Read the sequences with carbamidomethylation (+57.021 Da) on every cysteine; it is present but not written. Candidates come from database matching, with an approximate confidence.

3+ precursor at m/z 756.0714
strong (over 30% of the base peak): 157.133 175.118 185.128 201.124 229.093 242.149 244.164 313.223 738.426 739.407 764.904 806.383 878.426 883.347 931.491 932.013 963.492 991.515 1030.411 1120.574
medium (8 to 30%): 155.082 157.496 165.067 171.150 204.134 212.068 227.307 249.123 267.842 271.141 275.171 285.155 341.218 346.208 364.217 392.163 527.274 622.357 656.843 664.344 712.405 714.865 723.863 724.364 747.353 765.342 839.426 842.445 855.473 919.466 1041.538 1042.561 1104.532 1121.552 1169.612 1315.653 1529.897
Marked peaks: 242.149 is b3+; 963.492 is y21++; 185.128 is b2+; 313.223 is a4+; 739.407 is b9+; 157.133 is a2+; 931.491 is y21-CH4SO++; 806.383 is y9+; 1041.538 is y23++; 842.445 is y18++; 204.134 is y2+; 1169.612 is y12+; 919.466 is y10+; 275.171 is y3+; 341.218 is b4+; 714.865 is y15++; 346.208 is y4+; 664.344 is y14++; 285.155 is internal-QGV; 271.141 is internal-GVGG
Call: IAGVGGQGVVTSAHIIGNAM(+15.99)AAAGK
Confidence in the match: 0.99
Alternatives: none
Modified residues: oxidation on M20
Precursor error: +1.1 ppm
Bond coverage: 13 of 24
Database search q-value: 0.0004
Protein match: Ferredoxin oxidoreductase gamma subunit (forG2, O67231)
Location: 8-32
Organism: Aquifex aeolicus
Measured neutral mass: 2265.192 Da
Order taken from the database: I1-A2, G5-Q7, G8-V9, S12-A13, H14-I15, G17-A21, G24-K25

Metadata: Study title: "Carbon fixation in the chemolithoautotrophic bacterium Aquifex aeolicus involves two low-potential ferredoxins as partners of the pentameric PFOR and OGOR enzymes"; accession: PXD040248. Derived from Aquifex aeolicus. Cells lysed, total soluble and membrane proteins solubilised in 5% SDS, trypsin digested on S-Trap micro columns; nano-LC C18 (EASY-spray) on Q Exactive Plus, top-10 data-dependent acquisition, Proteome Discoverer/Sequest search. Conditions of this sample: strain: VF5; material: cells; medium: SME mineral medium with thiosulfate under H2/CO2; time: late exponential phase; extract: total protein extract (5% SDS), S-Trap digestion. The proteins had been digested by trypsin. Fragmentation mode: HCD.